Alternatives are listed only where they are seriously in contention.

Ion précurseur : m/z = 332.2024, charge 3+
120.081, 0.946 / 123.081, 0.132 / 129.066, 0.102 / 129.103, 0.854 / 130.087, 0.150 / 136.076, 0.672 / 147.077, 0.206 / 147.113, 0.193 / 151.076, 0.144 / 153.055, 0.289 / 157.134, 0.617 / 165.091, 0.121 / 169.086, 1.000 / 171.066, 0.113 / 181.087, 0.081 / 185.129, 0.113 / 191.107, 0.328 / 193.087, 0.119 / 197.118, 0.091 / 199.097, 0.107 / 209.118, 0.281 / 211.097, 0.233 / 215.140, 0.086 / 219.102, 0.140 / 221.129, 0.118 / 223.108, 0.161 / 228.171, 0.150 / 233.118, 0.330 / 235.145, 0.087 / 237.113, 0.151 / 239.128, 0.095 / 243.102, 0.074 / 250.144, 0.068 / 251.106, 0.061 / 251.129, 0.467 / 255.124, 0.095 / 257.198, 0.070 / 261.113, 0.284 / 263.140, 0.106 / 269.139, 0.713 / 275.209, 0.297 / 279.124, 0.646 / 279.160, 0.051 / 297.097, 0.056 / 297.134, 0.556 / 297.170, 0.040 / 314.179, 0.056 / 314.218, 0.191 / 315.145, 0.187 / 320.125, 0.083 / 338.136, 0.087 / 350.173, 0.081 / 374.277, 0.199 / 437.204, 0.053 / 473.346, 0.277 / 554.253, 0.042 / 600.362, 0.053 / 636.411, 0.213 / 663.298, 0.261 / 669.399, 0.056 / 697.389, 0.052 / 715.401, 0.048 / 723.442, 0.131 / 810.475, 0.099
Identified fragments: 129.103 y1-H2O; 130.087 y1-NH3; 136.076 immonium Y; 147.113 y1; 157.134 a2; 185.129 b2; 257.198 y2-H2O; 275.209 y2; 320.125 int SSY-H2O; 338.136 int SSY; 350.173 int SYV; 374.277 y3; 437.204 int SSYV; 473.346 y4; 636.411 y5; 723.442 y6; 810.475 y7
Match: ALSSYVVKK
Posterior probability: 0.99
PTMs: none
Molecular formula: C46H79N11O13
Monoisotopic mass: 993.5859 Da
Precursor error: -0.5 ppm
Backbone bonds with an ion: 7 of 8
Protein: E3 ubiquitin-protein ligase HERC2 (HERC2, O95714)
Protein's organism: Homo sapiens
Order taken from the database: A1-L2

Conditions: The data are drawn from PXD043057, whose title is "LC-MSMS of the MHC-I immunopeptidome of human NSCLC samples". The analysed material came from Homo sapiens. Conditions of this sample: material: lung tumor tissue; clinical group: non-small cell lung carcinoma; extract: MHC class I immunoprecipitation (W6/32), eluted peptides. Digestion enzyme: none used. Instrument used: orbitrap.